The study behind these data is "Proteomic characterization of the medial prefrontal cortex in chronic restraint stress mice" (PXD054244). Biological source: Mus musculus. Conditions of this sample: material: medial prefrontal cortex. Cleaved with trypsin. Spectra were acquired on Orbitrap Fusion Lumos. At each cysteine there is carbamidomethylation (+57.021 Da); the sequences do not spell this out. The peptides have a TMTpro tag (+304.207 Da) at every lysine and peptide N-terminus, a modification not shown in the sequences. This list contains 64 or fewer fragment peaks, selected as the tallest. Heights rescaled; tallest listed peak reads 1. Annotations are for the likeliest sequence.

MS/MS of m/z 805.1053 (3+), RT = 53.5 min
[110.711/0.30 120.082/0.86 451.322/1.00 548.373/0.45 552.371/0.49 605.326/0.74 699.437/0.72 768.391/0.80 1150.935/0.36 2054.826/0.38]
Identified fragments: 120.082 -> immonium F, 451.322 -> y1, 552.371 -> y2, 605.326 -> b3, 699.437 -> y3, 768.391 -> b4
ID: GNEYFSIDNSGLIFTK
Confidence: very likely, 90%
Mods: only the fixed ones
Calculated mass: 2412.2822 Da
Protein match: Cadherin-5 (Cdh5, P55284)
Residues: 194-209
Precursor neutral mass: 2412.294 Da
Order not shown by the fragments: G1-E3, F5-I13